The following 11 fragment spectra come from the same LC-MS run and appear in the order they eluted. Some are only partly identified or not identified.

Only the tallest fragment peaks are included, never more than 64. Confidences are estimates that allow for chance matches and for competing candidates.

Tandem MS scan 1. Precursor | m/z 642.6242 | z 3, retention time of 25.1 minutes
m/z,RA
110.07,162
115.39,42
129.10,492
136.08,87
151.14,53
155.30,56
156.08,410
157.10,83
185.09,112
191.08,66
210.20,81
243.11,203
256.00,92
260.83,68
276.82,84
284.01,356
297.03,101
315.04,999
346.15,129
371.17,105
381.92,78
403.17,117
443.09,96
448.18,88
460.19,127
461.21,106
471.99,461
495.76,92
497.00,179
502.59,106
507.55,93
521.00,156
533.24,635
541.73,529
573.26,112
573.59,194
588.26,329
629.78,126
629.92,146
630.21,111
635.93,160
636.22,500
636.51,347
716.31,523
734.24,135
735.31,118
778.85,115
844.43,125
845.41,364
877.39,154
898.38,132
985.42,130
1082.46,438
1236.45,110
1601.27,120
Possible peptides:
  (-17.03)-QPHGGQQKPSYGSGYQSH, probability 0.99
Precursor error: +2.9 ppm; Precursor neutral mass: 1924.851 Da
Annotation:
m/z 110.07: imm(H)
m/z 136.08: imm(Y)
m/z 156.08: y1
m/z 191.08: b2-H2O
m/z 243.11: y2
m/z 346.15: b3
m/z 371.17: y3
m/z 403.17: b4
m/z 460.19: b5
m/z 541.73: y10^2
m/z 573.26: y16^3
m/z 573.59: y16^3 isotope
m/z 588.26: b6
m/z 716.31: b7
m/z 735.31: y7
m/z 877.39: b17-NH3^2
m/z 898.38: y8
m/z 985.42: y9
m/z 1082.46: y10

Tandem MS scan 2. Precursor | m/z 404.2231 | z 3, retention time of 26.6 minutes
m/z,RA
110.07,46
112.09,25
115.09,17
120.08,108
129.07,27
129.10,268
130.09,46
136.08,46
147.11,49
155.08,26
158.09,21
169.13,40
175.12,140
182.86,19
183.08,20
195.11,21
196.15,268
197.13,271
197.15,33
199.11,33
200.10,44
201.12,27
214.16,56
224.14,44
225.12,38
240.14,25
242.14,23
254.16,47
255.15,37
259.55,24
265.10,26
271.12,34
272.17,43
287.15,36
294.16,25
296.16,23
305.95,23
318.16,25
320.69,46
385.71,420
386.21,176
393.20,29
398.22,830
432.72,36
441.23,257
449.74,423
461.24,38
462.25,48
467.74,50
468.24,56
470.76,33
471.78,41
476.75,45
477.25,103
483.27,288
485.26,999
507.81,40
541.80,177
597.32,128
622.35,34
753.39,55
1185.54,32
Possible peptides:
  QLAQMRPNPR, probability 0.99
Precursor error: +6.1 ppm; Precursor neutral mass: 1209.647 Da
Annotation:
m/z 112.09: imm(R-NH3)
m/z 158.09: y1-NH3
m/z 175.12: y1
m/z 200.10: int(AQ)
m/z 214.16: a2
m/z 224.14: b2-H2O
m/z 225.12: b2-NH3
m/z 242.14: y4^2
m/z 254.16: y2-H2O
m/z 255.15: y2-NH3
m/z 272.17: y2
m/z 385.71: y6^2
m/z 398.22: prec-H2O^3
m/z 441.23: y7-NH3^2
m/z 449.74: y7^2
m/z 461.24: b8-H2O^2
m/z 476.75: y8-NH3^2
m/z 483.27: y4
m/z 485.26: y8^2
m/z 541.80: y9^2
m/z 622.35: y5-NH3
m/z 753.39: y6-NH3

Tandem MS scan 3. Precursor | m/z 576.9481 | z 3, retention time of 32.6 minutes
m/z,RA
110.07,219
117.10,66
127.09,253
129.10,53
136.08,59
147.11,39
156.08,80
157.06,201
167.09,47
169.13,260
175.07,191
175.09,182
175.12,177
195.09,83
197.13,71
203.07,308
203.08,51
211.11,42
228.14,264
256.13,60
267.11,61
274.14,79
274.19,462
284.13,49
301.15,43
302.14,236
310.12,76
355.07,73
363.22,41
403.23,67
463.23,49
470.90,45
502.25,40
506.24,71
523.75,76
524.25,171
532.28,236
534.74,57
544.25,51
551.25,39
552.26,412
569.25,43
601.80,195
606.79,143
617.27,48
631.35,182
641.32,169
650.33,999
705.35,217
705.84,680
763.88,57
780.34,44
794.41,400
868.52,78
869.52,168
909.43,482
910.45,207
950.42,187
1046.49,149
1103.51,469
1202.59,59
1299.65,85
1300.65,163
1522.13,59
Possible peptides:
  SDVQPVGHDYVEEVR, probability 0.99
Precursor error: +6.4 ppm; Precursor neutral mass: 1727.822 Da
Annotation:
m/z 110.07: imm(H)
m/z 136.08: imm(Y)
m/z 167.09: int(GH-CO)
m/z 169.13: int(PV-CO)
m/z 175.07: a2
m/z 175.12: y1
m/z 195.09: int(GH)
m/z 197.13: int(PV)
m/z 203.07: b2
m/z 228.14: int(VQ)
m/z 274.14: a3
m/z 274.19: y2
m/z 284.13: b3-H2O
m/z 302.14: b3
m/z 310.12: int(GHD)
m/z 403.23: y3
m/z 506.24: int(PVGHD)
m/z 523.75: y8^2
m/z 532.28: y4
m/z 552.26: y9^2
m/z 601.80: y10^2
m/z 631.35: y5
m/z 641.32: y11-H2O^2
m/z 650.33: y11^2
m/z 705.35: y12-H2O^2
m/z 705.84: y12-NH3^2
m/z 763.88: y13^2
m/z 794.41: y6
m/z 909.43: y7
m/z 1046.49: y8
m/z 1103.51: y9
m/z 1202.59: y10
m/z 1299.65: y11

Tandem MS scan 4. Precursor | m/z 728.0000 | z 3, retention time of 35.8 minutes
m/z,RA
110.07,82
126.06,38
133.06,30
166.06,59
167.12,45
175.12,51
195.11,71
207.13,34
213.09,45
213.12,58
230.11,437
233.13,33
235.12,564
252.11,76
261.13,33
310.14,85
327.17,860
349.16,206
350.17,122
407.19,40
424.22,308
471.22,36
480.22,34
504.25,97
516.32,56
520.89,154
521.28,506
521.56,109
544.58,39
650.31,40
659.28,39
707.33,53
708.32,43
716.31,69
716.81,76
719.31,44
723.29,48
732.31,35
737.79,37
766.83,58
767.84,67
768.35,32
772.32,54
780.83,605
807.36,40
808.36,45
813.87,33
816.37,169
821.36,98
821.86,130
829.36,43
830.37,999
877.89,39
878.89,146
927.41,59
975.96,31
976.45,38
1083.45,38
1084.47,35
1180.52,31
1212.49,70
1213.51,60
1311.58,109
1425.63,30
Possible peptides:
  (+42.01)-MGPPPGMMGPPPAGRGMPPPPGG, probability 0.60
Precursor neutral mass: 2180.978 Da
Annotation:
m/z 133.06: y2
m/z 230.11: y3
m/z 327.17: y4
m/z 424.22: y5

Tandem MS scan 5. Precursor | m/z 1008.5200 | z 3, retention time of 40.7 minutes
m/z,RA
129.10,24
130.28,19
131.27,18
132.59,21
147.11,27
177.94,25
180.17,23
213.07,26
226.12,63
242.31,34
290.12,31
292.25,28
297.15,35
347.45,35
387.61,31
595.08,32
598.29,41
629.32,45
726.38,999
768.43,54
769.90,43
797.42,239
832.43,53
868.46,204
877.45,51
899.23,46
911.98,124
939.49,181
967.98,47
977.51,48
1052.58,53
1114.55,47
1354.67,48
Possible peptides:
  QAPQPAVHVQ(+0.98)GQEPLTASMLAAAPPQEQK, probability 0.30
  QAPQ(+0.98)PAVHVQGQEPLTASMLAAAPPQEQK, probability 0.25
  QAPQPAVHVQGQ(+0.98)EPLTASMLAAAPPQEQK, probability 0.20
  Q(+0.98)APQPAVHVQGQEPLTASMLAAAPPQEQK, probability 0.10
The site of the modification is ambiguous.
Precursor neutral mass: 3022.538 Da
Annotation for the leading candidate:
m/z 129.10: y1-H2O
m/z 147.11: y1
m/z 226.12: int(PQ)
m/z 290.12: int(ASM)
m/z 297.15: b3
m/z 629.32: y5
m/z 726.38: y6
m/z 769.90: y15-NH3^2
m/z 797.42: y7
m/z 868.46: y8
m/z 877.45: b17^2
m/z 939.49: y9
m/z 1052.58: y10

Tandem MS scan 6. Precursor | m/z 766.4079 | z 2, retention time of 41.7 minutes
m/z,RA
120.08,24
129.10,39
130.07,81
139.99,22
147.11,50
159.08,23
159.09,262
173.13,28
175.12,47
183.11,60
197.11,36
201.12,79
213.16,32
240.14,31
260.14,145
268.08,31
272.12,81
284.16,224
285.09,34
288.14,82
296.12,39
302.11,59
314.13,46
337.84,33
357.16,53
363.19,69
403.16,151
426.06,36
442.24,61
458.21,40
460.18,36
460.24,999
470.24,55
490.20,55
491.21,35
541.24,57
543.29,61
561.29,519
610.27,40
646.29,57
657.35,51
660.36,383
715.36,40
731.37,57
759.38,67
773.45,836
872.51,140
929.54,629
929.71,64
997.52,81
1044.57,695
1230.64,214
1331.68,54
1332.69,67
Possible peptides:
  ISTWDGVIVTPSEK, probability 0.99
Precursor error: +5.4 ppm; Precursor neutral mass: 1530.801 Da
Annotation:
m/z 129.10: y1-H2O
m/z 147.11: y1
m/z 159.09: imm(W)
m/z 173.13: a2
m/z 183.11: b2-H2O
m/z 201.12: b2
m/z 213.16: int(VI)
m/z 260.14: int(TW-CO)
m/z 272.12: int(DGV)
m/z 284.16: b3-H2O
m/z 288.14: int(TW)
m/z 296.12: int(PSE-H2O)
m/z 302.11: int(WD)
m/z 314.13: int(PSE)
m/z 363.19: y3
m/z 403.16: int(TWD)
m/z 442.24: y4-H2O
m/z 458.21: int(WDGV)
m/z 460.24: y4
m/z 470.24: b4-H2O
m/z 490.20: int(STWD)
m/z 543.29: y5-H2O
m/z 561.29: y5
m/z 660.36: y6
m/z 759.38: b7
m/z 773.45: y7
m/z 872.51: y8
m/z 929.54: y9
m/z 1044.57: y10
m/z 1230.64: y11

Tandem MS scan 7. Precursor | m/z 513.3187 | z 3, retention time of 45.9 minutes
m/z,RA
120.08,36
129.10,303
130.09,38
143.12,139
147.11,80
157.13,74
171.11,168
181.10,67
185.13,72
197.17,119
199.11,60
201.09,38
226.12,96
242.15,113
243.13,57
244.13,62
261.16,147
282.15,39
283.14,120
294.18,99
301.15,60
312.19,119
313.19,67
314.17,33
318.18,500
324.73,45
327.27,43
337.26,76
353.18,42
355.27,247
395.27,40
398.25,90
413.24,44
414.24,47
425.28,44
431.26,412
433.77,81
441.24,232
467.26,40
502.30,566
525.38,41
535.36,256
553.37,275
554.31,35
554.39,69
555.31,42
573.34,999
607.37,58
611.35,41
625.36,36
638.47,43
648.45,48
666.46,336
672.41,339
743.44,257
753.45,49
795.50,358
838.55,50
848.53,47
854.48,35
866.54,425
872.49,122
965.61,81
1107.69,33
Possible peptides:
  KILPTLEAVAALGNK, probability 0.99
Precursor error: +6.7 ppm; Precursor neutral mass: 1536.934 Da
Annotation:
m/z 129.10: y1-H2O
m/z 130.09: y1-NH3
m/z 143.12: int(AV-CO)
m/z 147.11: y1
m/z 157.13: int(AL-CO)
m/z 171.11: int(AV)
m/z 181.10: int(PT-H2O)
m/z 185.13: int(AL)
m/z 199.11: int(PT)
m/z 201.09: int(EA)
m/z 242.15: int(AVA)
m/z 244.13: y2-NH3
m/z 261.16: y2
m/z 294.18: int(LPT-H2O)
m/z 301.15: y3-NH3
m/z 312.19: int(LPT)
m/z 313.19: int(AVAA)
m/z 314.17: int(LEA)
m/z 318.18: y3
m/z 324.73: b6-H2O^2
m/z 327.27: a3
m/z 337.26: b3-H2O
m/z 355.27: b3
m/z 398.25: b7^2
m/z 413.24: int(LEAV)
m/z 414.24: y4-NH3
m/z 425.28: int(ILPT)
m/z 431.26: y4
m/z 433.77: b8^2
m/z 441.24: int(PTLE)
m/z 502.30: y5
m/z 525.38: a5
m/z 535.36: b5-H2O
m/z 553.37: b5
m/z 573.34: y6
m/z 611.35: int(PTLEAV)
m/z 648.45: b6-H2O
m/z 666.46: b6
m/z 672.41: y7
m/z 743.44: y8
m/z 795.50: b7
m/z 838.55: a8
m/z 848.53: b8-H2O
m/z 854.48: y9-H2O
m/z 866.54: b8
m/z 872.49: y9
m/z 965.61: b9
m/z 1107.69: b11

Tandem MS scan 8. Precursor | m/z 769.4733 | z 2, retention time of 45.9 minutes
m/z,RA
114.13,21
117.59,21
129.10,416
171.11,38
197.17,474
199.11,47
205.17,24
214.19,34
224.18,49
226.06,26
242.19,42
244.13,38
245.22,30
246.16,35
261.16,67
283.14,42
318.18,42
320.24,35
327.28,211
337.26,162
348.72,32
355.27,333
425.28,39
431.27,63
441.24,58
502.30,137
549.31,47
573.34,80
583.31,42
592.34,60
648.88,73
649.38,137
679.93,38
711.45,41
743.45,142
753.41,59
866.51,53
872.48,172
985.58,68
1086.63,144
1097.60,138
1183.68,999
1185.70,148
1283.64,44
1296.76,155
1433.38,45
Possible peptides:
  KILPTLEAVAALGNK, probability 0.99
Precursor error: +5.3 ppm; Precursor neutral mass: 1536.932 Da
Annotation:
m/z 129.10: y1-H2O
m/z 171.11: int(AV)
m/z 199.11: int(PT)
m/z 214.19: a2
m/z 224.18: b2-H2O
m/z 242.19: b2
m/z 244.13: y2-NH3
m/z 261.16: y2
m/z 318.18: y3
m/z 327.28: a3
m/z 337.26: b3-H2O
m/z 355.27: b3
m/z 425.28: int(ILPT)
m/z 431.27: y4
m/z 441.24: int(PTLE)
m/z 502.30: y5
m/z 573.34: y6
m/z 592.34: y12^2
m/z 648.88: y13^2
m/z 743.45: y8
m/z 872.48: y9
m/z 985.58: y10
m/z 1086.63: y11
m/z 1183.68: y12
m/z 1296.76: y13

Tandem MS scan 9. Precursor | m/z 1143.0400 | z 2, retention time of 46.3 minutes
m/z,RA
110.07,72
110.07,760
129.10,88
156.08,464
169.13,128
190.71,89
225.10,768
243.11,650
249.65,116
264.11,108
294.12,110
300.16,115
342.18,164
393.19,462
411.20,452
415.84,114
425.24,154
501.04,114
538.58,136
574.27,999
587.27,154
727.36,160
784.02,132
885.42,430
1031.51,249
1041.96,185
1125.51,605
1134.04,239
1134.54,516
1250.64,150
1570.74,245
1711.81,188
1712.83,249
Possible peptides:
  HSSVYPTQEELEAVQNMVSH, probability 0.90
Precursor error: +9.8 ppm; Precursor neutral mass: 2284.065 Da
Annotation:
m/z 110.07: imm(H)
m/z 156.08: y1
m/z 225.10: b2
m/z 243.11: y2
m/z 294.12: b3-H2O
m/z 300.16: int(EAV)
m/z 342.18: y3
m/z 393.19: b4-H2O
m/z 411.20: b4
m/z 574.27: b5
m/z 587.27: y5
m/z 1134.04: prec-H2O^2
m/z 1134.54: prec-H2O^2 isotope
m/z 1570.74: b14
m/z 1711.81: y15

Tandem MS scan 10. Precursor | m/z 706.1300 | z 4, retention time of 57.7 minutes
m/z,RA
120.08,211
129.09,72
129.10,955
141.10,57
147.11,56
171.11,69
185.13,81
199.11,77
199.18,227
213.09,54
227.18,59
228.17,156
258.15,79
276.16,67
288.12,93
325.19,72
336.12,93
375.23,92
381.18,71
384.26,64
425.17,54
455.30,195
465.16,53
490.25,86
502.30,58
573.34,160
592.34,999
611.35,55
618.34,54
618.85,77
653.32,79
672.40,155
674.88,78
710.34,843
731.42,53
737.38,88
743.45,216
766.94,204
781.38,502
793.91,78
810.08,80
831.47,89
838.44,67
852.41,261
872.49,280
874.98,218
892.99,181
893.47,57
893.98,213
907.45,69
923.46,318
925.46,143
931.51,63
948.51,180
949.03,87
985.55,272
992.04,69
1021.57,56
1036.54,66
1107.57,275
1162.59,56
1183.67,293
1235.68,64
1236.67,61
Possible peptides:
  SVSQ(+0.98)ERVGMSLVALKKALAAAGYDVEK, probability 0.70
  SVSQERVGMSLVALKKALAAAGYDVEK via the M+1 peak, probability 0.20
The 1 Da shift has two readings: isotope or deamidation.
Precursor neutral mass: 2820.491 Da
Annotation for the leading candidate:
m/z 129.10: y1-H2O
m/z 147.11: y1
m/z 258.15: y2-H2O
m/z 276.16: y2
m/z 336.12: int(GYD)
m/z 375.23: y3
m/z 384.26: int(KALA)
m/z 490.25: y4
m/z 618.34: y12^2
m/z 653.32: y5
m/z 710.34: y6
m/z 781.38: y7
m/z 852.41: y8
m/z 923.46: y9
m/z 985.55: b19^2
m/z 1036.54: y10
m/z 1107.57: y11
m/z 1235.68: y12

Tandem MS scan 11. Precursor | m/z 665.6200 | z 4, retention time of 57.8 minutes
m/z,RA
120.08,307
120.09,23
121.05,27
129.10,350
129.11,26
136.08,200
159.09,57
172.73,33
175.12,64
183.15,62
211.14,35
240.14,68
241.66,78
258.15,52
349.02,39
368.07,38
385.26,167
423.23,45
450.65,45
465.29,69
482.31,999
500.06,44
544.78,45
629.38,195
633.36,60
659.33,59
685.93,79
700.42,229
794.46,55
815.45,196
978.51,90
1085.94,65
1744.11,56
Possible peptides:
  (+42.01)-RAGVLKEKPLWFDVYDAFPPLR, probability 0.90
Precursor error: +7.0 ppm; Precursor neutral mass: 2658.451 Da
Annotation:
m/z 120.08: imm(F)
m/z 136.08: imm(Y)
m/z 159.09: imm(W)
m/z 175.12: y1
m/z 183.15: int(PL-CO)
m/z 211.14: int(PL)
m/z 240.14: int(KE-H2O)
m/z 241.66: y4^2
m/z 258.15: int(KE)
m/z 385.26: y3
m/z 465.29: y4-NH3
m/z 482.31: y4
m/z 629.38: y5
m/z 659.33: int(PLWFD)
m/z 700.42: y6
m/z 815.45: y7
m/z 978.51: y8

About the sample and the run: Source species: Homo sapiens. Fragmentation was done with HCD.